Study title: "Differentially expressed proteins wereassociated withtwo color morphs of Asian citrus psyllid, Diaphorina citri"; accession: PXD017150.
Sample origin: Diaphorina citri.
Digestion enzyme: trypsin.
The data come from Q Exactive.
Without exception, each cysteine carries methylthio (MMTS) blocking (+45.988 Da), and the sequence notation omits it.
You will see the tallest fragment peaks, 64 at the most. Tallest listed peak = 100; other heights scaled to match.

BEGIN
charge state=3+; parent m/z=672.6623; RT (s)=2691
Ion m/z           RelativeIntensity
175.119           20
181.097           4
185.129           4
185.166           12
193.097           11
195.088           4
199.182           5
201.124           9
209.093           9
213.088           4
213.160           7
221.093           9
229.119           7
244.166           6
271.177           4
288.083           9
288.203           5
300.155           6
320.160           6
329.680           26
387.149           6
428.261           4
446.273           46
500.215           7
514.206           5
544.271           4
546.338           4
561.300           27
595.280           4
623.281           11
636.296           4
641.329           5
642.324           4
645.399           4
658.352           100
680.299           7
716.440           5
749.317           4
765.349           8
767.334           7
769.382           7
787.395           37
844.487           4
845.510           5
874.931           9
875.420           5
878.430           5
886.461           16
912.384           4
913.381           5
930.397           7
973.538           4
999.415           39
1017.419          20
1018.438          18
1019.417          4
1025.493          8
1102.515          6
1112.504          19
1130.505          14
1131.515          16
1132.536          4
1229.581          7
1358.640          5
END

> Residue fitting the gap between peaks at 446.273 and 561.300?
The spacing comes out at 115.027. That corresponds to aspartate (D), residue mass 115.027.

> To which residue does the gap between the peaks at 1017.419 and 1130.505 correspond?
gap=113.086; residue=leucine or isoleucine (L/I); residue mass=113.084

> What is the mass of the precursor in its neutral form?
2014.965 Da, from (m/z − 1.00728) × 3.

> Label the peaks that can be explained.
* 175.12 = y1
* 288.20 = y2
* 446.27 = y4
* 561.30 = y5
* 658.35 = y6
* 329.68 = y6 2+
* 787.40 = y7
* 886.46 = y8
* 288.08 = b3
* 387.15 = b4
* 623.28 = b6
* 680.30 = b7
* 767.33 = b8
* 930.40 = b9
* 1017.42 = b10
* 1130.51 = b11
* 1229.58 = b12
* 271.18 = y2-NH3
* 428.26 = y4-H2O
* 544.27 = y5-NH3
* 641.33 = y6-NH3
* 769.38 = y7-H2O
* 749.32 = b8-H2O
* 912.38 = b9-H2O
* 999.42 = b10-H2O
* 500.22 = b10-H2O 2+
* 1112.50 = b11-H2O
* 595.28 = a6
* 1102.52 = a11
* 185.17 = internal-LV-CO
* 195.09 = internal-HG
* 201.12 = internal-SL
* 213.09 = internal-PD
* 213.16 = internal-LV
* 229.12 = internal-VE
* 1131.52 = b11 13C

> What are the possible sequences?
DGDVVHGSYSLVEPDGTLR - confident

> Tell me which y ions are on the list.
y1, y2, y4, y5, y6, y7 and y8.